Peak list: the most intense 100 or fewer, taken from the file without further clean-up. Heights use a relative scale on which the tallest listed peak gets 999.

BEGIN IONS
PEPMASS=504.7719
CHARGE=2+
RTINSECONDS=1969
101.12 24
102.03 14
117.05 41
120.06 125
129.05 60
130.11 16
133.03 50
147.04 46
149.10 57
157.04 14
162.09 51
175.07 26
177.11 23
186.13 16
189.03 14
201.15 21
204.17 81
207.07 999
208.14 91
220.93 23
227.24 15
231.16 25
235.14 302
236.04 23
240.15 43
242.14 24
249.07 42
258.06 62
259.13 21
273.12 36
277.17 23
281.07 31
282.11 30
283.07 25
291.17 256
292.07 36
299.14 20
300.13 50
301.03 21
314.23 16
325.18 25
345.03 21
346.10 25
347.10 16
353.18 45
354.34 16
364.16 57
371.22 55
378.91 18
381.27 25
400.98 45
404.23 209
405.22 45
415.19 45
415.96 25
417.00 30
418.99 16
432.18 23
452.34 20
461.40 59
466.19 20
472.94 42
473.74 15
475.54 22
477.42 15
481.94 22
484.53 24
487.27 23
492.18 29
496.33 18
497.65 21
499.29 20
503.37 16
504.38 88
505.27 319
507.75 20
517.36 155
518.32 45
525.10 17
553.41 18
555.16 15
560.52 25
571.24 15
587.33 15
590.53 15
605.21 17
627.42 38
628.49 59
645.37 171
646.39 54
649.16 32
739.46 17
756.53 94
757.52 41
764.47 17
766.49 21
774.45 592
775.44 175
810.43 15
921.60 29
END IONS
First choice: SFEQILSGK
Certainty: very high
Modified residues: none | Molecular formula: C45H73N11O15 | Monoisotopic mass: 1007.5288 Da | Error: +0.5 ppm | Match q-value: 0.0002 | Protein: Phage tail protein (Ccel_1514, B8I240) | Species: Ruminiclostridium cellulolyticum
Identified fragments: 147.04 (y1), 204.17 (y2), 291.17 (y3), 404.23 (y4), 517.36 (y5), 645.37 (y6), 774.45 (y7), 921.60 (y8), 235.14 (b2), 364.16 (b3), 492.18 (b4), 273.12 (y3-H2O), 627.42 (y6-H2O), 756.53 (y7-H2O), 346.10 (b3-H2O), 207.07 (a2), 120.06 (imm(F)), 405.22 (y4 isotope), 518.32 (y5 isotope), 646.39 (y6 isotope), 775.44 (y7 isotope)

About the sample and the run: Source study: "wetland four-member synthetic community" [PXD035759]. Sample conditions: organism: Ruminiclostridium cellulolyticum + Desulfovibrio vulgaris + Methanospirillum hungatei + Methanosaeta concilii; strain: H10 + Hildenborough + JF-1 + GP6; material: cells (quad-culture cell pellet); medium: modified VM medium with 10 g/L cellulose. Proteins were subjected to digestion with trypsin. The mass spectrometer used was LTQ Orbitrap Elite, with HCD as the fragmentation method. Low-resolution MS/MS; allow 0.5 m/z on fragment masses.